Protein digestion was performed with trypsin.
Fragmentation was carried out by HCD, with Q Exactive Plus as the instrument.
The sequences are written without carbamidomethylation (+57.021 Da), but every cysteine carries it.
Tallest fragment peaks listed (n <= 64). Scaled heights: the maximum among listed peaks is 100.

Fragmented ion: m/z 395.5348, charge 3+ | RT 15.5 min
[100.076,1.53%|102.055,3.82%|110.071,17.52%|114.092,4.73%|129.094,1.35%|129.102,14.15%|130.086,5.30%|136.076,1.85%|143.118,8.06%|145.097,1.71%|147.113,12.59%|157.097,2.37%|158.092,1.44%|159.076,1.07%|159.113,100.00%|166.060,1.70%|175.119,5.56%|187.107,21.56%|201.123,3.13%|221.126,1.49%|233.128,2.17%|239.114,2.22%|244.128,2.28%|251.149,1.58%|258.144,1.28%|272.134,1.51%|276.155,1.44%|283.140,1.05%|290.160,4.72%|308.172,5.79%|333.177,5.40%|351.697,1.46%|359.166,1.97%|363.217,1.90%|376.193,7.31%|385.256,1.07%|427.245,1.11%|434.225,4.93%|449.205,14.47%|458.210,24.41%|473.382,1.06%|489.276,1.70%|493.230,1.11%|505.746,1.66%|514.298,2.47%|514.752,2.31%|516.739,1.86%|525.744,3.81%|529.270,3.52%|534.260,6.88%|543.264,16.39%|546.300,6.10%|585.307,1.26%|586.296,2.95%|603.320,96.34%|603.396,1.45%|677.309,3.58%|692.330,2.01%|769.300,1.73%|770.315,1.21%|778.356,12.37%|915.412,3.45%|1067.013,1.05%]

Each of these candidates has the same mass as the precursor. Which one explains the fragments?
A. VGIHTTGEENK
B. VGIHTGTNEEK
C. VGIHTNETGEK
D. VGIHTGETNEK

The answer is C. Count of matched b and y ions: 8 for A, 9 for B, 12 for C and 9 for D.

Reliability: very high, 99%
Interpreted peaks: {"147.113": "y1", "276.155": "y2", "333.177": "y3", "434.225": "y4", "677.309": "y6", "778.356": "y7", "915.412": "y8", "458.210": "y8^2", "514.752": "y9^2", "543.264": "y10^2", "157.097": "b2", "376.193": "b7^2", "130.086": "y1-NH3", "258.144": "y2-H2O", "449.205": "y8-H2O^2", "505.746": "y9-H2O^2", "534.260": "y10-H2O^2", "129.102": "a2", "308.172": "internal GIH", "102.055": "Imm-E", "110.071": "Imm-H"}
Further peaks fit a co-eluting peptide: SVGGLSNR, charge 2, m/z 395.21; its peaks: y1 175.119, b2 187.107, b3 244.128, y4 489.276, y5 546.300, y6 603.320